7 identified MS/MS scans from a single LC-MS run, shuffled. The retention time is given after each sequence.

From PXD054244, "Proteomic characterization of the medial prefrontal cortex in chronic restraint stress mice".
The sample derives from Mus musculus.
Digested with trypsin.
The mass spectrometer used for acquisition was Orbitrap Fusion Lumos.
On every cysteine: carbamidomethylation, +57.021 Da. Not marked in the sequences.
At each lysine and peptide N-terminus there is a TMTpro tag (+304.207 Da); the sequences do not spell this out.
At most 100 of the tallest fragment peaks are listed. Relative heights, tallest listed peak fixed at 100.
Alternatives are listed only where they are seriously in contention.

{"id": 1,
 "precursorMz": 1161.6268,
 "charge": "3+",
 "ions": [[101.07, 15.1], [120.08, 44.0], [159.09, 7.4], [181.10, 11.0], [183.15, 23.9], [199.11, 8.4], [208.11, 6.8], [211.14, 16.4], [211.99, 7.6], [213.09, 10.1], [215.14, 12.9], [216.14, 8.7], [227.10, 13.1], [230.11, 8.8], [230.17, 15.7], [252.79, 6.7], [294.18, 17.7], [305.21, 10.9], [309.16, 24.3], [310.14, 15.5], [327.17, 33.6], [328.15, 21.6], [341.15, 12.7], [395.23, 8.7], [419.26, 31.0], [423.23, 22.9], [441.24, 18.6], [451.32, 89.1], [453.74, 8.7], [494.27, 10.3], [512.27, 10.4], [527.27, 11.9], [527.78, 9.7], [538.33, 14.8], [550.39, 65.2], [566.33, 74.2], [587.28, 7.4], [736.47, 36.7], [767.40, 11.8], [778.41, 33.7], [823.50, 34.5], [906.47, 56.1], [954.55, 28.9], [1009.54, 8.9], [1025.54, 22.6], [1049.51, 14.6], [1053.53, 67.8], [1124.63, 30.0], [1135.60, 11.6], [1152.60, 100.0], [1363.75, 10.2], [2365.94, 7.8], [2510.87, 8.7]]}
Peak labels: 451.32 is y1 +K, 550.39 is y2 +V, 736.47 is y3 +W, 823.50 is y4 +S, 954.55 is y5 +M, 419.26 is b1 +N, 566.33 is b2 +F, 778.41 is b4 +PD, 906.47 is b5 +Q, 1053.53 is b6 +F, 1152.60 is b7 +V, 538.33 is a2, 1025.54 is a6, 181.10 is internal PT-H2O, 183.15 is internal PI-CO, 199.11 is internal PT, 211.14 is internal PI, 213.09 is internal PD, 215.14 is internal IT, 227.10 is internal EP, 230.11 is internal TQ, 309.16 is internal PTQ-H2O, 310.14 is internal TEP-H2O, 327.17 is internal PTQ, 328.15 is internal TEP, 341.15 is internal PDQ, 441.24 is internal PITE, 101.07 is immonium Q, 120.08 is immonium F, 159.09 is immonium W, 305.21 is intact tag
Top hit: NFPDQFVPITEPTQPETIAVMSWVK
Probability correct: 0.99
tR = 58.6 min

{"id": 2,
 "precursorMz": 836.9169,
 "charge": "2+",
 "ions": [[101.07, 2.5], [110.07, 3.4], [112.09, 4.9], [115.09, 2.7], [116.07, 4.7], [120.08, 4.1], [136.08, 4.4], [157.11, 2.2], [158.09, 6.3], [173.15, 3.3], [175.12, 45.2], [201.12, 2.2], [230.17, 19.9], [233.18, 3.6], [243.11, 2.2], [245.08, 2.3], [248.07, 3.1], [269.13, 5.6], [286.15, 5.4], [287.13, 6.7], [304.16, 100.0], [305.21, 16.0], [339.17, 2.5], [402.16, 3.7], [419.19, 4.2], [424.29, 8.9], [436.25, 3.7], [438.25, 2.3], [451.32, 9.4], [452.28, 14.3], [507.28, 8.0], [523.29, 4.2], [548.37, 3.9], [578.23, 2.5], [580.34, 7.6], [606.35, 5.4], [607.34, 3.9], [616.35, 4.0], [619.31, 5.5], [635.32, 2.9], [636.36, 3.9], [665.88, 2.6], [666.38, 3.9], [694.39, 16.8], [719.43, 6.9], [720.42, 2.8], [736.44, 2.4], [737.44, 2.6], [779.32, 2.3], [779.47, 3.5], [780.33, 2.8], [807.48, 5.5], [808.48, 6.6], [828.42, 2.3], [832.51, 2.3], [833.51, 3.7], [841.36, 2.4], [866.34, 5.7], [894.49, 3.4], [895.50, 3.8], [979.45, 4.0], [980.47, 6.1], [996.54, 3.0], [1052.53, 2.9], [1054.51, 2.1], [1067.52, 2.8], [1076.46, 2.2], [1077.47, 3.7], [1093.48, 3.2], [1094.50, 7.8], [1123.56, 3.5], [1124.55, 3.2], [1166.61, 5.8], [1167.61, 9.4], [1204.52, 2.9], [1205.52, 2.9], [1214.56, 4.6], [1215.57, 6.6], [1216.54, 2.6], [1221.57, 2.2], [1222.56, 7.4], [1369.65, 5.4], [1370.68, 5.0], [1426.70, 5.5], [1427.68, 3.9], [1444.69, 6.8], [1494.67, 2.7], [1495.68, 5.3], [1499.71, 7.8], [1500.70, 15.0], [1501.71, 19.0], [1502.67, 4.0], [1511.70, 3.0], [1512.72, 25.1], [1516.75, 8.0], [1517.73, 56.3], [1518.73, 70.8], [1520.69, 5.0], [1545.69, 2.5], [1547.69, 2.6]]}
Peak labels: 175.12 is y1 +R, 304.16 is y2 +E, 419.19 is y3 +D, 619.31 is y5 +SL, 779.32 is y6 +C, 979.45 is y8 +LS, 1093.48 is y9 +N, 1221.57 is y10 +Q, 452.28 is b1 +F, 580.34 is b2 +Q, 694.39 is b3 +N, 807.48 is b4 +L, 894.49 is b5 +S, 1054.51 is b6 +C, 1369.65 is b9 +SLD, 157.11 is y1-H2O, 158.09 is y1-NH3, 286.15 is y2-H2O, 287.13 is y2-NH3, 402.16 is y3-NH3, 1076.46 is y9-NH3, 1204.52 is y10-NH3, 1123.56 is b7-H2O, 1124.55 is b7-NH3, 424.29 is a1, 666.38 is a3, 828.42 is p-NH3 2+, 101.07 is immonium Q, 112.09 is immonium R-NH3, 120.08 is immonium F, 305.21 is intact tag, 895.50 is b5 isotope, 1205.52 is y10-NH3 isotope
Top hit: FQNLSCSLDER
Probability correct: 0.90
tR = 39.2 min

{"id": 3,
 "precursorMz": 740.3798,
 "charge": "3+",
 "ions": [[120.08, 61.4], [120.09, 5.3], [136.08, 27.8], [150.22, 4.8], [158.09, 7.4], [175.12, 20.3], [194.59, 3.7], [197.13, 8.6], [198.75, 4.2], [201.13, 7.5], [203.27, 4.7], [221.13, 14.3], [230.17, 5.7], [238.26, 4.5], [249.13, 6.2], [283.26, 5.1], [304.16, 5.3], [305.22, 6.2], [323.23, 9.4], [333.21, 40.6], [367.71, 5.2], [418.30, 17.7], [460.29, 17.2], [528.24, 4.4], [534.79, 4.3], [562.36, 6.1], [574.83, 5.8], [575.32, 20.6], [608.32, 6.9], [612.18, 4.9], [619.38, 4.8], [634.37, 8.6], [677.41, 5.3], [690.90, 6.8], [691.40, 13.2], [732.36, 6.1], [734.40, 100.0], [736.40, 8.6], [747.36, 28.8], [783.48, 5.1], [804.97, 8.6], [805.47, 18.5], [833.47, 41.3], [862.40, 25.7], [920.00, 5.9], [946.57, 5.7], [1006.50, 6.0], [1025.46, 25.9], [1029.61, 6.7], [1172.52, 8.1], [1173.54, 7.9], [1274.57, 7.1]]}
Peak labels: 175.12 is y1 +R, 460.29 is y4 +LTA, 575.32 is y5 +D, 747.36 is y7 +GD, 862.40 is y8 +D, 1025.46 is y9 +Y, 1172.52 is y10 +F, 418.30 is b1 +I, 562.36 is b3 +GS, 619.38 is b4 +G, 734.40 is b5 +D, 833.47 is b6 +V, 946.57 is b7 +L, 158.09 is y1-NH3, 1029.61 is b8-H2O, 221.13 is internal TF-CO, 249.13 is internal TF, 120.08 is immonium F, 136.08 is immonium Y, 305.22 is intact tag
Top hit: IGSGDVLTFYDGDDLTAR
Probability correct: 0.99
tR = 51.0 min

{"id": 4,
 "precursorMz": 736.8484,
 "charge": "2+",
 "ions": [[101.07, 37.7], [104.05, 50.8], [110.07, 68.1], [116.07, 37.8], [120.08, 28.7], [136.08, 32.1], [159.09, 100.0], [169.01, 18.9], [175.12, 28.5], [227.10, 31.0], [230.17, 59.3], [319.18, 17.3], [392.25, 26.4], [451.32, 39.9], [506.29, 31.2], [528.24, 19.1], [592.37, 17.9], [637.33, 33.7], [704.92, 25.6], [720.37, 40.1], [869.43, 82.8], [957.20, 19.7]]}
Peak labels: 116.07 is y1 +P, 392.25 is b1 +S, 506.29 is b2 +N, 637.33 is b3 +M, 869.43 is b5 +TM, 227.10 is y2-NH3, 720.37 is b4-H2O, 101.07 is immonium Q, 104.05 is immonium M, 159.09 is immonium W
Top hit: SNMTMWSSQP
Probability correct: 0.99
tR = 43.7 min

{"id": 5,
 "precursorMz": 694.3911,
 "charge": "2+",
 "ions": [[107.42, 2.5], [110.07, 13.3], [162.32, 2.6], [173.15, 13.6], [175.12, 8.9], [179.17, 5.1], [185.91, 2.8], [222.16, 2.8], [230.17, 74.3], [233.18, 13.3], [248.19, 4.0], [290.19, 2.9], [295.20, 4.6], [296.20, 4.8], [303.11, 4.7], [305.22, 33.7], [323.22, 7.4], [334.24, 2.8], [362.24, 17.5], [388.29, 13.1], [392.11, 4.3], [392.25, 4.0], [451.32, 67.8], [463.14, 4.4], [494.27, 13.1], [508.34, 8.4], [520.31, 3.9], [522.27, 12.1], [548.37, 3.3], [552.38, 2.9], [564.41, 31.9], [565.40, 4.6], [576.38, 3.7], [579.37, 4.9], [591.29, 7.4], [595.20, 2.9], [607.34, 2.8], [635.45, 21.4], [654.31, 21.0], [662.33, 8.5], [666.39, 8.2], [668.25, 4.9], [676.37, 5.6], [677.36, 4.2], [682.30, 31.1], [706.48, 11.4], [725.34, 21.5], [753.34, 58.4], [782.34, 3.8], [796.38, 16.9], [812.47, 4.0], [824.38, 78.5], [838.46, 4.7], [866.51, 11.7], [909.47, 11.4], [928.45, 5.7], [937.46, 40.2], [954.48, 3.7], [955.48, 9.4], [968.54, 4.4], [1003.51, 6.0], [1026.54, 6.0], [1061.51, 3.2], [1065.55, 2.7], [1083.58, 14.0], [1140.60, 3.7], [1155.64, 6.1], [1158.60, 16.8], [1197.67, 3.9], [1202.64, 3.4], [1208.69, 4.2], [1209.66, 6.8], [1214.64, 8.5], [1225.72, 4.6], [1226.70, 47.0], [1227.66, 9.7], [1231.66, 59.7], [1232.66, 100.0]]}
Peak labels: 451.32 is y1 +K, 564.41 is y2 +L, 635.45 is y3 +A, 706.48 is y4 +A, 866.51 is y5 +C, 1026.54 is y6 +C, 362.24 is b1 +G, 522.27 is b2 +C, 682.30 is b3 +C, 753.34 is b4 +A, 824.38 is b5 +A, 937.46 is b6 +L, 334.24 is a1, 494.27 is a2, 654.31 is a3, 725.34 is a4, 796.38 is a5, 909.47 is a6, 303.11 is internal CAA, 392.11 is internal CCA, 463.14 is internal CCAA, 305.22 is intact tag
Top hit: GCCAALK
Probability correct: 0.99
tR = 25.5 min

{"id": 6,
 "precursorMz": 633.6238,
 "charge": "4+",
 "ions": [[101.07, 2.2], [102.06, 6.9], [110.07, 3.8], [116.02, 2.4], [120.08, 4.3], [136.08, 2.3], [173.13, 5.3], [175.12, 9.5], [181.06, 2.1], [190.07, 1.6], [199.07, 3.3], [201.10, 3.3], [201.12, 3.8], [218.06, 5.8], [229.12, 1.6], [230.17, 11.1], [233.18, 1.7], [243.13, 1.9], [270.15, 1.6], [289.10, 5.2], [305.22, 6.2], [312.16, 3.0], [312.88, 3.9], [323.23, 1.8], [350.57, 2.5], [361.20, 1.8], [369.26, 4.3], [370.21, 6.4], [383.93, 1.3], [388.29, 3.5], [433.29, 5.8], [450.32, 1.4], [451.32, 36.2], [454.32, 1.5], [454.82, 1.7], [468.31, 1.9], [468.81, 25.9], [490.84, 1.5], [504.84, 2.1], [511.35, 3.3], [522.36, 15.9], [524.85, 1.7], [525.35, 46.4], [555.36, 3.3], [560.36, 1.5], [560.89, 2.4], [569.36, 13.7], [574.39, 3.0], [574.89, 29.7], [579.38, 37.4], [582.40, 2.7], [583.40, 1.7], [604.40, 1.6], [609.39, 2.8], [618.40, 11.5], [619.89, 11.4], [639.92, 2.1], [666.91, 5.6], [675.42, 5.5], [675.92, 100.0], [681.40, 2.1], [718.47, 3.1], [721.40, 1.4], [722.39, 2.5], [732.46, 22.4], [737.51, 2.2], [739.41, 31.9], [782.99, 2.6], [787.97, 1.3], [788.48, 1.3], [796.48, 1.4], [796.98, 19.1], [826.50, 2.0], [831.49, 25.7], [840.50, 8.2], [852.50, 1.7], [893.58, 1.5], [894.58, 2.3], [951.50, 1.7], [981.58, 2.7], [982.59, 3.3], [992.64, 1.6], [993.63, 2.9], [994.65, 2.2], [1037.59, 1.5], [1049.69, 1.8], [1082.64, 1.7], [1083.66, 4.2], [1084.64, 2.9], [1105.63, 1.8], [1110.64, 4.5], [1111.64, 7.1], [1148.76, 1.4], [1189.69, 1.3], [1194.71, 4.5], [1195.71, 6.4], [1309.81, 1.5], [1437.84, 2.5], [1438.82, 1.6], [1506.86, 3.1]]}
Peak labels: 451.32 is y1 +K, 522.36 is y2 +A, 579.38 is y3 +G, 739.41 is y4 +C, 370.21 is y4 2+, 737.51 is b1 +K, 369.26 is b1 2+, 433.29 is b2 2+ +Q, 468.81 is b3 2+ +A, 525.35 is b4 2+ +L, 1148.76 is b5 +V, 574.89 is b5 2+, 618.40 is b6 2+ +S, 675.92 is b7 2+ +D, 732.46 is b8 2+ +L, 796.98 is b9 2+ +E, 840.50 is b10 2+ +S, 721.40 is y4-H2O, 722.39 is y4-NH3, 609.39 is b6-H2O 2+, 666.91 is b7-H2O 2+, 787.97 is b9-H2O 2+, 831.49 is b10-H2O 2+, 173.13 is internal SI-CO, 190.07 is internal CG-CO, 201.12 is internal SI, 218.06 is internal CG, 229.12 is internal DL, 243.13 is internal LE, 289.10 is internal CGA, 101.07 is immonium Q, 102.06 is immonium E, 305.22 is intact tag, 788.48 is b9-H2O 2+ isotope
Top hit: KQALVSDLESICGAK
Probability correct: 0.99
tR = 46.7 min

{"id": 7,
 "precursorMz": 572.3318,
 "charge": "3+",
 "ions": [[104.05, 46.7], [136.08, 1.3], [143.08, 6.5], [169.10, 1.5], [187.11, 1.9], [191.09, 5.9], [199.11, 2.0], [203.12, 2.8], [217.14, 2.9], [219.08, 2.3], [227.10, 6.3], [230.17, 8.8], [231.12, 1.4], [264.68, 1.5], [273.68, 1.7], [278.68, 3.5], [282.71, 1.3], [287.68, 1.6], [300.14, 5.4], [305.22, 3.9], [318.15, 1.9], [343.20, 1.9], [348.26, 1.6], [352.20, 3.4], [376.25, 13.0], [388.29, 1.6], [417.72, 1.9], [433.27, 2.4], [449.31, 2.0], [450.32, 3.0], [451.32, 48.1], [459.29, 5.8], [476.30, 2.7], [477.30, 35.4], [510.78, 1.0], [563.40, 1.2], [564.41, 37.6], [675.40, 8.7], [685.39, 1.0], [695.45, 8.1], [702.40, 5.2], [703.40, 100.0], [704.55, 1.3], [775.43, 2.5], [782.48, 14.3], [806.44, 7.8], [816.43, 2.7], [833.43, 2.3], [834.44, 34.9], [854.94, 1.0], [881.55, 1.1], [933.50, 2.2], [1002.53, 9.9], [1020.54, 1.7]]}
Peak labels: 451.32 is y1 +K, 564.41 is y2 +L, 282.71 is y2 2+, 695.45 is y3 +M, 782.48 is y4 +S, 881.55 is y5 +V, 376.25 is b1 +A, 477.30 is b2 +T, 703.40 is b4 +PE, 834.44 is b5 +M, 933.50 is b6 +V, 1020.54 is b7 +S, 459.29 is b2-H2O, 685.39 is b4-H2O, 816.43 is b5-H2O, 1002.53 is b7-H2O, 348.26 is a1, 449.31 is a2, 675.40 is a4, 806.44 is a5, 169.10 is internal VS-H2O, 187.11 is internal VS, 191.09 is internal SM-CO, 199.11 is internal TP, 203.12 is internal MV-CO, 219.08 is internal SM, 227.10 is internal PE, 231.12 is internal MV, 300.14 is internal MVS-H2O, 318.15 is internal MVS, 104.05 is immonium M, 305.22 is intact tag
Top hit: ATPEMVSMLK
Probability correct: 0.99
tR = 44.1 min